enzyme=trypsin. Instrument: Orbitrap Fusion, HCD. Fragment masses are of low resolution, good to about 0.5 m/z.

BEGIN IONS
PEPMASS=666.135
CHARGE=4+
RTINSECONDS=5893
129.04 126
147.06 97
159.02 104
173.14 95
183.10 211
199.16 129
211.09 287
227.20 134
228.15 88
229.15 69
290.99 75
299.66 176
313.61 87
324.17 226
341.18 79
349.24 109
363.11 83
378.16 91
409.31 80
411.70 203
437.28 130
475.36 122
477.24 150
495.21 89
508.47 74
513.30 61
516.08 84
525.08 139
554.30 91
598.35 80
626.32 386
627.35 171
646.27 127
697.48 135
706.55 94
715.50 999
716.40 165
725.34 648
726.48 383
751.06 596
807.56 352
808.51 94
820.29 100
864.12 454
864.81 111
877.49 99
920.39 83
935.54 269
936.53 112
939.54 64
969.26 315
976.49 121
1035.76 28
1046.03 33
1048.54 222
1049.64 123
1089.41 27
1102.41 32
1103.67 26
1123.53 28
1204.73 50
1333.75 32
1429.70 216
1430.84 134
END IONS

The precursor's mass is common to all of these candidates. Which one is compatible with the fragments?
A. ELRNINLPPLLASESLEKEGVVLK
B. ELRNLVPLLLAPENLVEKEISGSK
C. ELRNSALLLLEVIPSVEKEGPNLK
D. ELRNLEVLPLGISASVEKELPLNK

B, sequence ELRNLVPLLLAPENLVEKEISGSK.

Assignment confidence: 99%
Peak annotations: 715.50 -> y(13)²⁺; 725.34 -> b(6); 751.06 -> y(14)²⁺; 864.12 -> y(16)²⁺; 626.32 -> b(5); 726.48 -> b(6)+i; 807.56 -> y(15)²⁺; 969.26 -> y(18)²⁺; 935.54 -> b(8); 1048.54 -> b(9); 1429.70 -> y(13); 411.70 -> b(7)²⁺; 627.35 -> b(5)+i; 477.24 -> y(13)³⁺; 525.08 -> b(9)²⁺; 1430.84 -> y(13)+i; 129.04 -> y(1)-H2O; 1049.64 -> b(9)+i; 976.49 -> y(9); 936.53 -> b(8)+i; 877.49 -> y(8); 147.06 -> y(1); 706.55 -> y(13)-H2O²⁺; 378.16 -> y(4); 495.21 -> b(4)-H2O; 313.61 -> b(5)²⁺; 363.11 -> b(6)²⁺; 920.39 -> y(17)²⁺; 598.35 -> a(5); 290.99 -> y(3); 513.30 -> b(4); 1204.73 -> a(11)